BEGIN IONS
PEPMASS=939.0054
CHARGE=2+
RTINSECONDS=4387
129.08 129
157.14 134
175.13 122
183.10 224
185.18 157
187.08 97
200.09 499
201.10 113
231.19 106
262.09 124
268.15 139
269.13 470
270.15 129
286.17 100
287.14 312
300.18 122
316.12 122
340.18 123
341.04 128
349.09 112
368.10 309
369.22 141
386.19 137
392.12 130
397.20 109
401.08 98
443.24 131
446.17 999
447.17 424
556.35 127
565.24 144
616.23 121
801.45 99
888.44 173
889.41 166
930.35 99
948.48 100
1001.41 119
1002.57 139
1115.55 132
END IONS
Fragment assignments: 262.09 y2, 349.09 y3, 446.17 y4, 616.23 y6, 801.45 y7, 888.44 y8, 1001.41 y9, 200.09 b2, 287.14 b3, 386.19 b4, 129.08 y1-H2O, 183.10 b2-NH3, 269.13 b3-H2O, 368.10 b4-H2O
Candidate peptides: {"AQSVVDYLISK(+57.02)GIPSDK": "likely"}
Measured neutral mass: 1875.996 Da

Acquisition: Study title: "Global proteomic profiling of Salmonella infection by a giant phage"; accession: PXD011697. The sample was sourced from Salmonella phage SPN3US. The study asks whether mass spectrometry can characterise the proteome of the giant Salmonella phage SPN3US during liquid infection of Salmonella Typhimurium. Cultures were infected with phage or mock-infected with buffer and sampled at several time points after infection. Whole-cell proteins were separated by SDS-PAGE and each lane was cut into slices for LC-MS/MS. Experimental condition: material: cells; medium: M9CA medium with glucose. enzyme=trypsin. The spectra were recorded on Orbitrap Fusion Lumos. MS2 resolution: low (0.5 m/z tolerance).